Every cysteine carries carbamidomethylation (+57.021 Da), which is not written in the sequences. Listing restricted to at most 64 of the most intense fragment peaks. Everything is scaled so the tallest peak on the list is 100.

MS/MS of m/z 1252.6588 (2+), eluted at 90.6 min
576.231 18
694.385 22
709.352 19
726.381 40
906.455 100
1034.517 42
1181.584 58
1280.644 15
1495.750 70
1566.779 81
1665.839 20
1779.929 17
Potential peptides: {"VIEAGANALVAGSAVFGAPDYAEAIK": "strong, 90%"}
Modifications: none | Monoisotopic mass: 2503.2959 Da | Precursor error: +2.9 ppm | Share of listed intensity explained: 97% | Bonds covered: 9 of 25 | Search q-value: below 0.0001 | Protein: ribulose-phosphate 3-epimerase (LOC101264109, A0A3Q7FSA0) | Residues: 244-269 | Organism: Solanum lycopersicum | Residues whose order the peaks leave open: V1-A8, G12-A14, G17-A18, P19-D20, Y21-K26
Peak labels: 576.231 int. PDYAE; 694.385 y6; 709.352 b8-17; 726.381 b8; 906.455 y8; 1034.517 y10; 1181.584 y11; 1280.644 y12; 1495.750 y15; 1566.779 y16; 1665.839 y17

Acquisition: The specimen is from Solanum lycopersicum. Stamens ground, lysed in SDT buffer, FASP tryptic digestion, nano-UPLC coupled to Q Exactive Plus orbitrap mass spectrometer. Sample details: strain: Micro-Tom; material: stamens from 10 mm floral buds. For digestion, trypsin was used.